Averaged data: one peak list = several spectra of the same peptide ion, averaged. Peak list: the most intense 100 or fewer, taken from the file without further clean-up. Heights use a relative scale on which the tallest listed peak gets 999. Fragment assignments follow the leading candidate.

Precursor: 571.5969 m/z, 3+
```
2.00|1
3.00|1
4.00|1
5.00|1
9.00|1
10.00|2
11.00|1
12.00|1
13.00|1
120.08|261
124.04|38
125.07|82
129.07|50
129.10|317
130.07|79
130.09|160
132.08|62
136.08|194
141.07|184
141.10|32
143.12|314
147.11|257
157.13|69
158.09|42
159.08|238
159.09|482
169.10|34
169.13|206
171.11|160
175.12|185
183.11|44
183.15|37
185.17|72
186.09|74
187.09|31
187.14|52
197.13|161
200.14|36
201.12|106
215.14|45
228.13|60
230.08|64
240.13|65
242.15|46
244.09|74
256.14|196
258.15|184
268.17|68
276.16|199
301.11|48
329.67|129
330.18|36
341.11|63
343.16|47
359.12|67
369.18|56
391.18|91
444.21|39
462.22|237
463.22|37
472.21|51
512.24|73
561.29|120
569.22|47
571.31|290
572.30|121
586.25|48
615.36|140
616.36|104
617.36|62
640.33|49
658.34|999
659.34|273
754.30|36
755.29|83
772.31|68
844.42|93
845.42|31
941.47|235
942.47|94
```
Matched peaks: 147.11 = y1 +K, 276.16 = y2 +E, 391.18 = y3 +D, 462.22 = y4 +A, 561.29 = y5 +V, 658.34 = y6 +P, 329.67 = y6(2+), 844.42 = y7 +W, 941.47 = y8 +P, 244.09 = b3 +GEG, 359.12 = b4 +D, 772.31 = b8, 129.10 = y1-H2O, 130.09 = y1-NH3, 258.15 = y2-H2O, 187.09 = y3-H2O(2+), 444.21 = y4-H2O, 640.33 = y6-H2O, 341.11 = b4-H2O, 569.22 = b6-H2O, 754.30 = b8-H2O, 755.29 = b8-NH3, 159.08 = a2, 141.10 = internal-AP-CO, 143.12 = internal-VA-CO, 158.09 = internal-NA-CO, 169.10 = internal-AP, 169.13 = internal-PV-CO, 171.11 = internal-VA, 186.09 = internal-NA, 197.13 = internal-PV, 230.08 = internal-DN, 268.17 = internal-PVA, 301.11 = internal-DNA, 343.16 = internal-IDN, 512.24 = internal-PVADE, 159.09 = imm W, 330.18 = y6(2+) 13C, 463.22 = y4 13C, 659.34 = y6 13C, 845.42 = y7 13C, 942.47 = y8 13C
Matches:
#1 GEGDIDNAPWPVADEK (0.99)
Formula: C74H109N19O28
Calculated monoisotopic mass: 1711.7689 Da
Source protein: Leucine--tRNA ligase (leuS, P07813)
Residues: 778-793

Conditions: Sample from Escherichia coli. Fragmentation by HCD.